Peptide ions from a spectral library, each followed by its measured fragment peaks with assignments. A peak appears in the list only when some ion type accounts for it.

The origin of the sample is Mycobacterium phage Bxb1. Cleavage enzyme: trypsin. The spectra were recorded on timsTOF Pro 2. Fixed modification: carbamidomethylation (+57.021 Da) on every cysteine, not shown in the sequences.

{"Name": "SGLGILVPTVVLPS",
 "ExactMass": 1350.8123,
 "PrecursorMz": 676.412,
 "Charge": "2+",
 "mz": [316.186, 326.239, 397.243, 397.280, 411.257, 428.245, 510.327, 513.339, 541.334, 612.402, 622.392, 640.396, 712.416, 737.450, 811.489, 838.497, 924.568, 937.569, 1036.624, 1037.632, 1149.720],
 "rel_int": [8, 6, 28, 12, 5, 8, 57, 9, 43, 16, 22, 100, 32, 8, 13, 5, 5, 17, 14, 36, 22],
 "annotation": ["y3", "int ILV", "y4-H2O", "int LGIL", "int LVPT", "b5", "int PTVVL", "a6", "b6", "a7", "b7-H2O", "b7", "y7", "b8", "y8", "b9", "y9", "b10", "b11", "y10", "b12"]}
ID confidence: almost certain

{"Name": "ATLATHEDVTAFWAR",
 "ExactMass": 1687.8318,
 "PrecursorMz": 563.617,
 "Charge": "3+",
 "mz": [290.153, 376.203, 423.233, 432.235, 476.230, 557.616, 579.302, 616.295, 650.335, 666.816, 693.331, 693.835, 702.342, 749.871, 751.380, 758.880, 759.380, 809.411, 839.390, 938.458, 965.472, 1039.512],
 "rel_int": [9, 7, 9, 32, 12, 7, 52, 9, 78, 28, 7, 10, 50, 16, 58, 60, 100, 7, 19, 8, 9, 9],
 "annotation": ["y4++", "y6++", "int LATH", "y3", "int AFWA", "parent-H2O+++", "y4", "y10++", "y5", "y11++", "y12-H2O++", "y12-NH3++", "y12++", "y13-H2O++", "y6", "y13++", "y13++ iso1", "y14++", "b8", "b9", "y8", "b10"]}
ID confidence: almost certain

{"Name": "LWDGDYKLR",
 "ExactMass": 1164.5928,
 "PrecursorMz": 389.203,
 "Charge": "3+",
 "mz": [272.172, 288.201, 290.181, 347.697, 367.203, 376.208, 416.294, 425.208, 487.237, 518.243, 526.763, 562.336, 569.231, 579.358, 694.387, 734.383, 751.408, 866.433],
 "rel_int": [9, 18, 8, 6, 5, 13, 65, 4, 5, 14, 10, 5, 5, 100, 15, 6, 65, 74],
 "annotation": ["a2", "y2", "y4++", "y5++", "y6-H2O++", "y6++", "y3", "y7-NH3++", "b8-H2O++", "y8-NH3++", "y8++", "y4-NH3", "b5-H2O", "y4", "y5", "y6-NH3", "y6", "y7"]}
ID confidence: almost certain